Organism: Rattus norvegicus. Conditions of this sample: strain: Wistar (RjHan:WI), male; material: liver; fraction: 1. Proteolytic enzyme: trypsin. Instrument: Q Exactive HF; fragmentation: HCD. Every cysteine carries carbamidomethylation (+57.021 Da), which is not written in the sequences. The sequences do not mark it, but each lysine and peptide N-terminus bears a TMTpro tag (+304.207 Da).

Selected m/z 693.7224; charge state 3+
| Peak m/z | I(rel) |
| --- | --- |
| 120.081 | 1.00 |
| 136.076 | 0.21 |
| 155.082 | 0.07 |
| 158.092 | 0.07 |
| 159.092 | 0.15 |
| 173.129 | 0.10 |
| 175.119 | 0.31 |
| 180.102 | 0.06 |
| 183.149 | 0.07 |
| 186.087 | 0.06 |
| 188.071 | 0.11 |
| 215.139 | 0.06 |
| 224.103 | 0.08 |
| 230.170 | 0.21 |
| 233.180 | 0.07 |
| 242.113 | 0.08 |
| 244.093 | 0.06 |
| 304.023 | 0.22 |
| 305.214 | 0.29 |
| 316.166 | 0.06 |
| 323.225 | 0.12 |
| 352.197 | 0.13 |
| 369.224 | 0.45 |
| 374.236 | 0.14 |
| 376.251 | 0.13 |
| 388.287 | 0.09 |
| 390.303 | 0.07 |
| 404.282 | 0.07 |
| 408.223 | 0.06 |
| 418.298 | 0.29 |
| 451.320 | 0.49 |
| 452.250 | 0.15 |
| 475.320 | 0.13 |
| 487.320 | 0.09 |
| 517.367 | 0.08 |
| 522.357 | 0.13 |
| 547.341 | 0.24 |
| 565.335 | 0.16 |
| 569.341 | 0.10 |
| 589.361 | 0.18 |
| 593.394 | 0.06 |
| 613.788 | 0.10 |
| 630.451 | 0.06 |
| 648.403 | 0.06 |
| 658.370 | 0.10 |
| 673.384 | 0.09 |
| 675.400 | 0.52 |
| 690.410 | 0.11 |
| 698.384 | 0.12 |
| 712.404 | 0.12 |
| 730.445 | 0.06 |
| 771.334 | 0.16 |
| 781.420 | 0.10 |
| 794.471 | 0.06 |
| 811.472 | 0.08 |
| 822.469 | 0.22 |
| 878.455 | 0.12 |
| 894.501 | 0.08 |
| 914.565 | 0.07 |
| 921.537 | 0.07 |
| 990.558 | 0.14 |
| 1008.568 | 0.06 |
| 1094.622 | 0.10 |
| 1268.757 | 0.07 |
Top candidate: LEQFVSILM(ox)ESIPPR [99%]
Modified residues: oxidation on M9; Molecular formula: C88[13C]7H156N20[15N]2O27S; Calculated mass: 2078.1407 Da; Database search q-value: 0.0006; Protein: Purine nucleoside phosphorylase (Pnp, P85973); Position in protein: 271-285; Protein's organism: Rattus norvegicus
Identified fragments: Imm-F = 120.081, y1-NH3 = 158.092, y1 = 175.119, whole tag = 305.214, y3-NH3 = 352.197, y3 = 369.224, a1 = 390.303, b1 = 418.298, b2 = 547.341, y5 = 569.341, b3-NH3 = 658.370, b3 = 675.400, y6 = 698.384, y7-CH4SO = 781.420, a4 = 794.471, b4 = 822.469, y8-CH4SO = 894.501, b5 = 921.537, b6-H2O = 990.558, b6 = 1008.568, y10-CH4SO = 1094.622
Likely interfering peptide: M(ox)IFVPGSIALLTVLER [z=3] - b2 = 565.335, b3 = 712.404, y6 = 730.445, b4 = 811.472, y8 = 914.565, y12 = 1268.757